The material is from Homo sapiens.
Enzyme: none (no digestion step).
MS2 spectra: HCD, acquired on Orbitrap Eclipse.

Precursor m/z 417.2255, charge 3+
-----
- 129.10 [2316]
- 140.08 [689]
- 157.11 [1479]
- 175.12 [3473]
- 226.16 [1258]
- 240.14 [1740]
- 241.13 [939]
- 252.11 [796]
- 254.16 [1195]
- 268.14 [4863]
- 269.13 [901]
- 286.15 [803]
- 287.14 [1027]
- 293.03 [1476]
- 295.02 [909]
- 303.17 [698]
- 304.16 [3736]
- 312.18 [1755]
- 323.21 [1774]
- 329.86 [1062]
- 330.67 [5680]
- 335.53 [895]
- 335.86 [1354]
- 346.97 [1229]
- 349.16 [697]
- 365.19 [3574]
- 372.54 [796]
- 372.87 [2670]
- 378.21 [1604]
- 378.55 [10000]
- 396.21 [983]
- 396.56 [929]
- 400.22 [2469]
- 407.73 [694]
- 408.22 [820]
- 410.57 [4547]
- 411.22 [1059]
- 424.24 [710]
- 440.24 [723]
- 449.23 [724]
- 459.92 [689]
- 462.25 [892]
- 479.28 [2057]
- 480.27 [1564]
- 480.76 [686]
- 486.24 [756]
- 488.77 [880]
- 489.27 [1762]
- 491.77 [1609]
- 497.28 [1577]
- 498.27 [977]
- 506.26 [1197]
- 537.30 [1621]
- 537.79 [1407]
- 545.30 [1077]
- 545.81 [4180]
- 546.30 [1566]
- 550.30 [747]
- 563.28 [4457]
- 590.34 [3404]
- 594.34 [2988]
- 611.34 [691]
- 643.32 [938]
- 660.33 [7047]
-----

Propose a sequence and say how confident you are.
[Gln->pyro-Glu]-QRPPKPGGHHR - very high

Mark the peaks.
660.33 is y6, 330.67 is y6++, 268.14 is b2, 563.28 is y5, 365.19 is b3, 175.12 is y1, 590.34 is b5, 323.21 is internal PPK, 312.18 is y2, 240.14 is a2, 491.77 is y9++, 157.11 is y1-H2O, 506.26 is y4, 411.22 is p-H2O+++, 462.25 is b4, 252.11 is internal GGH, 449.23 is y3, 349.16 is internal PGGH

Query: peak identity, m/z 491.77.
What appears at m/z 491.77 is y9++, namely the last 9 residues (PPKPGGHHR), charge 2+.

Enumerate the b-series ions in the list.
b2, b3, b4 and b5.

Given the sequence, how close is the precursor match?
Error -3.3 ppm vs. calculated m/z 417.2269.